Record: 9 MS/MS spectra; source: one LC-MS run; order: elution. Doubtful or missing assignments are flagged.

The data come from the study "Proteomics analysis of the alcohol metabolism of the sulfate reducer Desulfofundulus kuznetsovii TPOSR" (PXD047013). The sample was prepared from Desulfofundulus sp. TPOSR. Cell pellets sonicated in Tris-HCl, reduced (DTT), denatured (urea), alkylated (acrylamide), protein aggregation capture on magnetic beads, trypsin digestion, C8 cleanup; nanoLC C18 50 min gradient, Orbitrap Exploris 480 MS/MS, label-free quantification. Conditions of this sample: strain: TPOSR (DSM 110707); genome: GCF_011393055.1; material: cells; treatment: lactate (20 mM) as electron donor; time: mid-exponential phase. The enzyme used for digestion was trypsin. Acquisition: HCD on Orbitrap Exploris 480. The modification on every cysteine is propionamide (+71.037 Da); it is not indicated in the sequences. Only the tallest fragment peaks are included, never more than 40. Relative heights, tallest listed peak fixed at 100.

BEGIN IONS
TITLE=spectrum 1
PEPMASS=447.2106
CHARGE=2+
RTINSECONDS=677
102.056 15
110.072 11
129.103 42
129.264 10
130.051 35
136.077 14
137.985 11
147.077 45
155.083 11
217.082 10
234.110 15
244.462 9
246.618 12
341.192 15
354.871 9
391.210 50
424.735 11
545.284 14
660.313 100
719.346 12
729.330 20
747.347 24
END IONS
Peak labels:
147.077 y1
234.110 y2
391.210 b3
545.284 b5
660.313 b6
747.347 b7
130.051 y1-NH3
217.082 y2-NH3
729.330 b7-H2O
719.346 a7
155.083 int. PG
Possible identities:
1. RFSPGDSQ: 0.99
Matched intensity: 68%
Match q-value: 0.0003
Source protein: Uncharacterized protein (SAMN02745219_02174, A0A1M6I145)

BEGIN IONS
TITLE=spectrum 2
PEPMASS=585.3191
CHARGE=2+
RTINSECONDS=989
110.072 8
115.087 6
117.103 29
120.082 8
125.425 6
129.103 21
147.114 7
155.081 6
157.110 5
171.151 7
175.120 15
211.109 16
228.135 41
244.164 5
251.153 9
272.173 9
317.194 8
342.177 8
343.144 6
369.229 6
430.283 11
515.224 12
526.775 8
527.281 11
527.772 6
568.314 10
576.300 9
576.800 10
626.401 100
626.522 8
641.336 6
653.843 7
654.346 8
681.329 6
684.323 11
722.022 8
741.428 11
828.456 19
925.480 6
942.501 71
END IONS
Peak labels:
175.120 y1
317.194 y3
430.283 y4
626.401 y6
741.428 y7
828.456 y8
942.501 y9
228.135 b2
342.177 b3
157.110 y1-H2O
925.480 y9-NH3
526.775 y10-H2O²⁺
211.109 b2-NH3
576.800 p-NH3²⁺
Possible identities:
1. VQNSDPVLAAR: 0.99
Matched intensity: 59%
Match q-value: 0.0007
Source protein: Uncharacterized protein involved in exopolysaccharide biosynthesis (SAMN02745219_03211, A0A1M6LQ02)

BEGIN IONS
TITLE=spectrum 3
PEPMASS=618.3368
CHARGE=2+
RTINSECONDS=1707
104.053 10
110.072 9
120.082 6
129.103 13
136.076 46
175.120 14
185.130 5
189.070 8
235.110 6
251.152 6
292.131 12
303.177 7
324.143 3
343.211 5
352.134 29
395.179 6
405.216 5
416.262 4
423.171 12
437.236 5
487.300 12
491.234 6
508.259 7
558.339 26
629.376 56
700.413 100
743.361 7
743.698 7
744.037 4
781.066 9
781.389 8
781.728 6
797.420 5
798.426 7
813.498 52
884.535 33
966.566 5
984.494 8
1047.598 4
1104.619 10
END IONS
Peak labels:
175.120 y1
303.177 y2
416.262 y3
487.300 y4
558.339 y5
629.376 y6
700.413 y7
813.498 y8
884.535 y9
1047.598 y10
1104.619 y11
189.070 b2
352.134 b3
423.171 b4
324.143 a3
395.179 a4
185.130 int. AL
235.110 int. YA
292.131 int. GYA
405.216 int. GYAL
104.053 immonium M
136.076 immonium Y
Possible identities:
1. MGYALAAAAIQR: 0.99
Matched intensity: 79%
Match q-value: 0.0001
Source protein: Coenzyme A biosynthesis bifunctional protein CoaBC (coaBC, A0A1M6BQP6)

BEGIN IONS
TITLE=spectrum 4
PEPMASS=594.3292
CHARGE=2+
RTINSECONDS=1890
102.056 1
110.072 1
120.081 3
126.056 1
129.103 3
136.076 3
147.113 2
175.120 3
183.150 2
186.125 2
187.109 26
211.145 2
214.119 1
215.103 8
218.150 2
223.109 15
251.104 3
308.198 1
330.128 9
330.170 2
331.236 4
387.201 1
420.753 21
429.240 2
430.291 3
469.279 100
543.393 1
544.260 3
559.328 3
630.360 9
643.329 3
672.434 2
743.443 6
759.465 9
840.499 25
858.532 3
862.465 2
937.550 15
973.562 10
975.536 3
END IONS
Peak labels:
175.120 y1
559.328 y5
630.360 y6
743.443 y7
840.499 y8
420.753 y8²⁺
937.550 y9
469.279 y9²⁺
251.104 b2
223.109 a2
183.150 int. PL-CO
211.145 int. PL
308.198 int. PPL
102.056 immonium E
136.076 immonium Y
Possible identities:
1. SYPPLAELAAR: 0.99
Matched intensity: 67%
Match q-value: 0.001
Source protein: Xaa-Pro aminopeptidase (SAMN02745219_00185, A0A1M6ALP3)

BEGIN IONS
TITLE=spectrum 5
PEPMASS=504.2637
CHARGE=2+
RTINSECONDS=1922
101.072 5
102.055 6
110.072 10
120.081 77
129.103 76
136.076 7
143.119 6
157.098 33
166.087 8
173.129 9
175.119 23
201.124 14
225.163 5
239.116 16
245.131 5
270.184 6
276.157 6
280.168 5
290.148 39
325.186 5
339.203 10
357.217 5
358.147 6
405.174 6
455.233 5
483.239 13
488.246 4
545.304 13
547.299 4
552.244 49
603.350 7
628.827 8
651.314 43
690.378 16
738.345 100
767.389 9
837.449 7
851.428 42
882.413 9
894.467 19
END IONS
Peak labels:
175.119 y1
290.148 y2
405.174 y3
552.244 y4
651.314 y5
738.345 y6
851.428 y7
157.098 b2
270.184 b3
357.217 b4
603.350 b6
339.203 b4-H2O
129.103 a2
173.129 int. LS-CO
201.124 int. LS
120.081 immonium F
Possible identities:
1. GVLSVFDDR: 0.99
Matched intensity: 74%
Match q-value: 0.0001
Source protein: NADPH-dependent glutamate synthase beta chain (SAMN02745219_00284, A0A1M6B2G6)

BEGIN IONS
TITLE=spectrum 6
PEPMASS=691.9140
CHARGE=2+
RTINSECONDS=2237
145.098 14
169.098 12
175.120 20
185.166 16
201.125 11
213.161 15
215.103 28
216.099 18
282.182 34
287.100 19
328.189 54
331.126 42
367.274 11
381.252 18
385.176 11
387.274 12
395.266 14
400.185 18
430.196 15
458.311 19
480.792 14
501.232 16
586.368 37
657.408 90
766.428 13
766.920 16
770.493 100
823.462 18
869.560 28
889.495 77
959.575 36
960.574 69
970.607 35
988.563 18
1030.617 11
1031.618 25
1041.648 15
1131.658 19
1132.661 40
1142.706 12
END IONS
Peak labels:
175.120 y1
889.495 y8
988.563 y9
282.182 b3
395.266 b4
367.274 a4
Possible identities:
1. LPAIVPAVLYNGR: 0.90
Matched intensity: 16%
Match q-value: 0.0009
Source protein: Rpn family recombination-promoting nuclease/putative transposase (GFC01_13555, A0A6N7IUP1)
Looks chimeric with: TNDVAGDGTTTATVLAQAIVR (3+, m/z 692.03): b2 216.099, b3 331.126, y3 387.274, b4 430.196, y4 458.311, b5 501.232, y5 586.368, y6 657.408, y7 770.493, y8 869.560, y9 970.607, y10 1041.648

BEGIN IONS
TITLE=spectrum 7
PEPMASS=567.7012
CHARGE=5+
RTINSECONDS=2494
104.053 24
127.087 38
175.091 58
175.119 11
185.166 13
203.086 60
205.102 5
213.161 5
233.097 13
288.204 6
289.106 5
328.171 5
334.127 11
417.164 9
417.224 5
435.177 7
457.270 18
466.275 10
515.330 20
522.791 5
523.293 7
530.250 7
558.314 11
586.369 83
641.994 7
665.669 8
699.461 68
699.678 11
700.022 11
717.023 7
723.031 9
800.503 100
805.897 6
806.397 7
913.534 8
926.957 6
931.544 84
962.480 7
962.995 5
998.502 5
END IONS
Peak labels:
175.119 y1
998.502 y8
805.897 y13²⁺
926.957 y15²⁺
962.480 y16²⁺
641.994 y16³⁺
665.669 y17³⁺
723.031 y19³⁺
213.161 b2
185.166 a2
104.053 immonium M
806.397 y13²⁺+i
Possible identities:
1. VILDNIATAAEIFGRHDEHLALMER: 0.90
Matched intensity: 14%
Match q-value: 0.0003
Source protein: PhoH-like protein (SAMN02745219_00054, A0A1M6A8M2)
Looks chimeric with: AMMTLANLLR (2+, m/z 567.32): b2 203.086, y2 288.204, b3 334.127, b4 435.177, y4 515.330, y5 586.369, y7 800.503, y8 931.544

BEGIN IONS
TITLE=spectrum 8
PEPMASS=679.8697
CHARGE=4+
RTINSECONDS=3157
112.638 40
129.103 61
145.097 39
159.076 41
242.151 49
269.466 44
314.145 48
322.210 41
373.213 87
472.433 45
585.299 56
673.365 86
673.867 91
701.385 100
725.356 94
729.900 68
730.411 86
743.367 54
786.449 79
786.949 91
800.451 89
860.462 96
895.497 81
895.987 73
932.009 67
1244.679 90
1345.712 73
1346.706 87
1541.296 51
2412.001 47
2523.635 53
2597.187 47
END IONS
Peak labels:
373.213 y3
701.385 y6
800.451 y7
1244.679 y11
1345.712 y12
673.365 y12²⁺
729.900 y13²⁺
786.449 y14²⁺
895.497 y16²⁺
159.076 b2
585.299 b6
743.367 b8
129.103 y1-H2O
242.151 y4-H2O²⁺
725.356 b8-H2O
314.145 int. QNA
673.867 y12²⁺+i
786.949 y14²⁺+i
1346.706 y12+i
Possible identities:
1. SALQNAASIAAM(ox)ILTTETLVAEKPEK: 0.90
Matched intensity: 66%
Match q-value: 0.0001

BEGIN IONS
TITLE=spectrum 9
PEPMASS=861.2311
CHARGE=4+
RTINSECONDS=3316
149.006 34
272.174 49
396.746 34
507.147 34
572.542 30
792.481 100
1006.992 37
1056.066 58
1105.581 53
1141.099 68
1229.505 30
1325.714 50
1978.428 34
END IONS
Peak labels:
272.174 y2
792.481 y7
396.746 y7²⁺
1056.066 b19²⁺
1105.581 b20²⁺
1141.099 b21²⁺
1325.714 b25²⁺
Possible identities:
1. RRPVPIPGSEFVM(ox)DVDTVVVAIGQAPNPLVPR: 0.60